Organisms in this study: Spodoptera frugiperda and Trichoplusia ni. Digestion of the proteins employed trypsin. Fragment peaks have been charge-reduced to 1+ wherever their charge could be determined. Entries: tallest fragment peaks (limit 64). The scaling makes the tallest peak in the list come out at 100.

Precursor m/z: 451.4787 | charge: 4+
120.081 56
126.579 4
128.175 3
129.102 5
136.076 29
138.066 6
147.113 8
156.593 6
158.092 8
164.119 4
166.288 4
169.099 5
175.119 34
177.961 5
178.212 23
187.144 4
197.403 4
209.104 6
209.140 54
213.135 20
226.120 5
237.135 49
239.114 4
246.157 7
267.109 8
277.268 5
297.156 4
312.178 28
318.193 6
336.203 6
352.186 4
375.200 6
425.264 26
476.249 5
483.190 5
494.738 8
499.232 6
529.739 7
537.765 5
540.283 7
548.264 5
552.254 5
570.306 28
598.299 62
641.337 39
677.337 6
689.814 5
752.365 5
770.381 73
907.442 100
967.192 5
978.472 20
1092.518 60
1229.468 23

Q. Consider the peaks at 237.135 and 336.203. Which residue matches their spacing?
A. Difference 99.068, in line with valine (V) (residue mass 99.068).

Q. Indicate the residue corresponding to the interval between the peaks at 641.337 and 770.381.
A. The distance between the peaks is 129.044, which fits the residue mass of glutamate (E), 129.043.

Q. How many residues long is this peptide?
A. 15 amino acid residues.

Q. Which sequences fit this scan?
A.
#1 HVVDFLNAHETDLHR, firm, 99%

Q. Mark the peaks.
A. F immonium 120.081 | y(2)++ 156.593 | y(1)-NH3 158.092 | y(1) 175.119 | int. AH 209.104 | a(2) 209.140 | y(3)++ 213.135 | b(4)++ 226.120 | b(2) 237.135 | int. HE-CO 239.114 | int. HE 267.109 | y(2) 312.178 | b(3)-H2O 318.193 | b(3) 336.203 | int. FLN 375.200 | y(3) 425.264 | a(5) 570.306 | b(5) 598.299 | y(5) 641.337 | y(6)-H2O 752.365 | y(6) 770.381 | y(7) 907.442 | y(8) 978.472 | y(9) 1092.518

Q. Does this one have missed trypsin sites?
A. No site was missed.

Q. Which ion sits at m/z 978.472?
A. The peak at m/z 978.472 is y(8): the last 8 residues (AHETDLHR), charge 1+.

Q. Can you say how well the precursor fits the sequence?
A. The deviation from the calculated m/z of 451.4788 is -0.2 ppm.

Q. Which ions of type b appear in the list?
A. b2, b3, b4 and b5.